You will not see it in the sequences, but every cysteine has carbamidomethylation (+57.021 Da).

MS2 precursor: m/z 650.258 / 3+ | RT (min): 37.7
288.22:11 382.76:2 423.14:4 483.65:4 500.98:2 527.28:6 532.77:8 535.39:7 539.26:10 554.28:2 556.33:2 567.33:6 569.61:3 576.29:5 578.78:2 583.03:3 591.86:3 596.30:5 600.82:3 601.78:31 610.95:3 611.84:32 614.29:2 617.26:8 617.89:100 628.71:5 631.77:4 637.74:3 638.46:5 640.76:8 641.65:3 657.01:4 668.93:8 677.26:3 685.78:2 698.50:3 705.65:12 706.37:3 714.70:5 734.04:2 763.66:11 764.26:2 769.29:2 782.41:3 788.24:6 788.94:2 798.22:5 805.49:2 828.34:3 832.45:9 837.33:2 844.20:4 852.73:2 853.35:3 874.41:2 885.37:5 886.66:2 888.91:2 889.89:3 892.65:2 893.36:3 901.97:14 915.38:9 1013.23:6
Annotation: y4 at 554.28, y6 at 798.22, y7 at 885.37, y11++ at 677.26, y12++ at 705.65, y15++ at 832.45, b5 at 539.26, b6 at 596.30, b8 at 782.41, b10++ at 532.77, b12++ at 640.76, b14++ at 763.66, b15++ at 837.33, b16++ at 901.97, b10-H3PO4++ at 483.65, b11-H3PO4++ at 527.28, b12-H3PO4++ at 591.86, b14-H3PO4++ at 714.70, b15-H3PO4++ at 788.24, b16-H3PO4++ at 852.73, prec-H3PO4+++ at 617.89
Proposed peptide: REGPVGGES[Phospho]DSEDMFEK (99%)
Chemical formula: C76H118N21O35PS
Monoisotopic mass: 1947.7558 Da
Matched intensity: 51%
Organism: Mus musculus
Order not shown by the fragments: R1-E2, G3-V5, G7-E8, S9-D10

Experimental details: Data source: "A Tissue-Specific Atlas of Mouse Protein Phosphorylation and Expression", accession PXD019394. organism=Mus musculus. Sample conditions: run type: fraction series; material: testis; extract: phosphopeptides, SCX-IMAC enrichment; fraction: 10. The digesting enzyme was trypsin. Which instrument and fragmentation? LTQ Orbitrap and CID. Expect fragment mass errors of up to 0.5 m/z.